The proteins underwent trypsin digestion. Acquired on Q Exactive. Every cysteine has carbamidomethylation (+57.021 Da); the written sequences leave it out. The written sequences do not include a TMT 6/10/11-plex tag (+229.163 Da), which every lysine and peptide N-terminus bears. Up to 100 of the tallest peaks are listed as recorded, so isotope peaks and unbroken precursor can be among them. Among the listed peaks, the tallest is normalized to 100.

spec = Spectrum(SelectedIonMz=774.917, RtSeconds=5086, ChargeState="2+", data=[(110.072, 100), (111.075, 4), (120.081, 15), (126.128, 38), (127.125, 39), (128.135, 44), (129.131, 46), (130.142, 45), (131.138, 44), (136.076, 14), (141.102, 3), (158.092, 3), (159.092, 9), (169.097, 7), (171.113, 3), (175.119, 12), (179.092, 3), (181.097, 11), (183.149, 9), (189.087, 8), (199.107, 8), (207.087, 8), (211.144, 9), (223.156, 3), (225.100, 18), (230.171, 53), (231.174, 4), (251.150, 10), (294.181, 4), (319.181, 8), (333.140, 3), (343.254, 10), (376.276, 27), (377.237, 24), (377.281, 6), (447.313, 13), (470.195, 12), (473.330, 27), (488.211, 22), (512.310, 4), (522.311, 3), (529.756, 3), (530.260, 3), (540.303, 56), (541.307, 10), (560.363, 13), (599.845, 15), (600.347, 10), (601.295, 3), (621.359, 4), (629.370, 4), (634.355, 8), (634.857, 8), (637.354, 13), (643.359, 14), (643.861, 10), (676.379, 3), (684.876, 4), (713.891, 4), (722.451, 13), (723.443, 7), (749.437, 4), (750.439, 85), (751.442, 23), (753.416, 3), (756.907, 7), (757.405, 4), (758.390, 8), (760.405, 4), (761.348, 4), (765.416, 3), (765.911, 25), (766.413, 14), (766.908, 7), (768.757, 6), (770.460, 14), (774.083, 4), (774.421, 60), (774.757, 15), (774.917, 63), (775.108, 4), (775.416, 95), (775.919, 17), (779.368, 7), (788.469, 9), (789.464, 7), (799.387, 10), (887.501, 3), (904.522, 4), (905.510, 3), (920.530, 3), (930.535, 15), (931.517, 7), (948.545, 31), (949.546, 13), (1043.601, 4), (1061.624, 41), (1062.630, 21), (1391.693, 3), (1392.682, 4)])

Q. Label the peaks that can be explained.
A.
y5 488.211
y6 +L 601.295
y8 +PT 799.387
b1 +F 377.237
b2 +Y 540.303
b3 +P 637.354
b4 +I 750.439
b6 +PT 948.545
b7 +L 1061.624
b8++ +H 599.845
b9++ +S 643.359
y4-H2O 333.140
y5-H2O 470.195
b6-H2O 930.535
b9-H2O++ 634.355
b10-H2O++ 684.876
a2 512.310
parent-H2O++ 765.911
parent++ 774.917
internal PT-CO 171.113
internal PT-H2O 181.097
internal PI-CO 183.149
internal ST 189.087
internal PT 199.107
internal HS-H2O 207.087
internal PI 211.144
internal LH-CO 223.156
internal HS 225.100
internal LH 251.150
Imm-H 110.072
Imm-F 120.081
Imm-Y 136.076
intact tag 230.171
tag reporter 126.128
tag reporter 127.125
tag reporter 128.135
tag reporter 129.131
tag reporter 130.142
tag reporter 131.138
Imm-H 13C 111.075
intact tag 13C 231.174
b2 13C 541.307
b8++ 13C 600.347
b9-H2O++ 13C 634.857
b9++ 13C 643.861
b4 13C 751.442
parent-H2O++ 13C 766.413
parent-H2O++ 13C2 766.908
parent++ 13C 775.416
parent++ 13C2 775.919
b6 13C 949.546
b7 13C 1062.630

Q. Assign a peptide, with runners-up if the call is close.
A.
1. FYPIPTLHSTGS (near certain)

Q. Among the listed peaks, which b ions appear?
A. b1, b2, b3, b4, b6, b7, b8 and b9.

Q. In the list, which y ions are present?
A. y5, y6 and y8.

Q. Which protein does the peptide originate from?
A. STE20-like serine/threonine-protein kinase (Slk, O54988), residues 1222 to 1233.

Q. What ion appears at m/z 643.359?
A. Peak m/z 643.359 -> b9++: the first 9 residues (FYPIPTLHS), charge 2+.